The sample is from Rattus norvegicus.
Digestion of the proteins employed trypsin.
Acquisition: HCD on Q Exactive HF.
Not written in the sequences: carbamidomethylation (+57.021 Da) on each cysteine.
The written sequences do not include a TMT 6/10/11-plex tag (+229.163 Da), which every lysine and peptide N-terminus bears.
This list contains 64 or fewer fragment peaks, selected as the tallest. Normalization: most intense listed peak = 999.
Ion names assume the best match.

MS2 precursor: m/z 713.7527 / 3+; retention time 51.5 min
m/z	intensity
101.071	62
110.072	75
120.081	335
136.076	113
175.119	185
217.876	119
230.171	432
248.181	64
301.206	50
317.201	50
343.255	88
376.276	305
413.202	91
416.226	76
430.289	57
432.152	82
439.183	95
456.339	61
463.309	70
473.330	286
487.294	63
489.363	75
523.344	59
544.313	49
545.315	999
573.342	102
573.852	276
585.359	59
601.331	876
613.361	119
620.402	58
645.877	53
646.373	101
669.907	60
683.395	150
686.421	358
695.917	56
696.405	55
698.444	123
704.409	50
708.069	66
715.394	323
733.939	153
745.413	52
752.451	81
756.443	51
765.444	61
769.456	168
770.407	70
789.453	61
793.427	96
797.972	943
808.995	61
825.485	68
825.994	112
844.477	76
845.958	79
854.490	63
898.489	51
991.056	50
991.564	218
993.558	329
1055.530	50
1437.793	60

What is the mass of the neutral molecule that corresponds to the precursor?
Subtract 1.00728 from the m/z and multiply the result by 3: 2138.236 Da.

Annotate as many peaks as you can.
* 175.119 = y1
* 993.558 = y8
* 797.972 = y11++
* 317.201 = b1
* 430.289 = b2
* 545.315 = b3
* 573.852 = b6++
* 695.917 = b8++
* 752.451 = b9++
* 808.995 = b10++
* 789.453 = y11-NH3++
* 613.361 = b7-H2O++
* 708.069 = p-NH3+++
* 120.081 = F immonium
* 230.171 = intact tag

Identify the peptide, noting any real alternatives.
SLDPFKPFIIFSNR
Match probability: 99%